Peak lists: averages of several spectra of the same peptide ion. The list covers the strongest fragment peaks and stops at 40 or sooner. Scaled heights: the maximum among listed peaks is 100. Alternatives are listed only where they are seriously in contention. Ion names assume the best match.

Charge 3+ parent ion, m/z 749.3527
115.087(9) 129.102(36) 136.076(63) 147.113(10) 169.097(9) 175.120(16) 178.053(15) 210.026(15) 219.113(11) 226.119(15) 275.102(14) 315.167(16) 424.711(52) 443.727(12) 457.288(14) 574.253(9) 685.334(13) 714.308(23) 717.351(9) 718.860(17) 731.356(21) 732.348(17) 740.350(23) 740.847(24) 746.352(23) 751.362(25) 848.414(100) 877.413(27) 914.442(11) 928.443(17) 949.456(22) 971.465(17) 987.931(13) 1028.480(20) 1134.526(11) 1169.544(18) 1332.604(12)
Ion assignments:
* 147.113 = y1
* 751.362 = y7
* 848.414 = y8
* 424.711 = y8^2+
* 949.456 = y9
* 1169.544 = y11
* 1332.604 = y12
* 746.352 = b7
* 914.442 = b9
* 1134.526 = b11
* 129.102 = y1-H2O
* 169.097 = int. PA
* 574.253 = int. PPYTD
* 136.076 = imm Y
Match: VKAQGDM[+15.9949]PAYGYTPPYTDGAK
Certainty: probable, 90%
Other possibilities: n/a
Modifications: oxidation on M7; Calculated monoisotopic mass: 2245.0361 Da; Share of listed intensity explained: 51%; Residues whose order the peaks leave open: V1-M7, P8-A9, P15-A20

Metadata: The biological source of the sample is Escherichia coli. Method used for fragmentation: HCD.